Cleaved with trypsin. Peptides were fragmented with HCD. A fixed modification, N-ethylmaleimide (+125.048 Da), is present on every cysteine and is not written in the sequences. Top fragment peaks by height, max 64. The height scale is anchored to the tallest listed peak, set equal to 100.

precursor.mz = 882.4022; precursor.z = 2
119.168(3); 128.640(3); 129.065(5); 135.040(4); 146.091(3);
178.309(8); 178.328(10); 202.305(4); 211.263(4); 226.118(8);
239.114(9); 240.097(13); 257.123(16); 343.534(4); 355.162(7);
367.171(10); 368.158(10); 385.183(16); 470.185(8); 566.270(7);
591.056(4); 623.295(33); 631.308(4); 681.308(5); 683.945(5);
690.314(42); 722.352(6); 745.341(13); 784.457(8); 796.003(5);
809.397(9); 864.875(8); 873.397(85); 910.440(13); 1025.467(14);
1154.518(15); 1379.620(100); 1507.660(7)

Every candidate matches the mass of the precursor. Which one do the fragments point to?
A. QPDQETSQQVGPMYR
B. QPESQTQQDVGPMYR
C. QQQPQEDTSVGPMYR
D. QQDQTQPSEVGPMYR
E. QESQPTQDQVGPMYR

Choice C (QQQPQEDTSVGPMYR).

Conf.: 0.99
Labelled peaks:
566.270,y4
623.295,y5
722.352,y6
809.397,y7
910.440,y8
1025.467,y9
1154.518,y10
1379.620,y12
690.314,y12(2+)
1507.660,y13
257.123,b2
385.183,b3
681.308,y12-H2O(2+)
745.341,y13-H2O(2+)
239.114,b2-H2O
240.097,b2-NH3
367.171,b3-H2O
368.158,b3-NH3
873.397,parent-H2O(2+)
226.118,internal-QP
355.162,internal-PQE
470.185,internal-PQED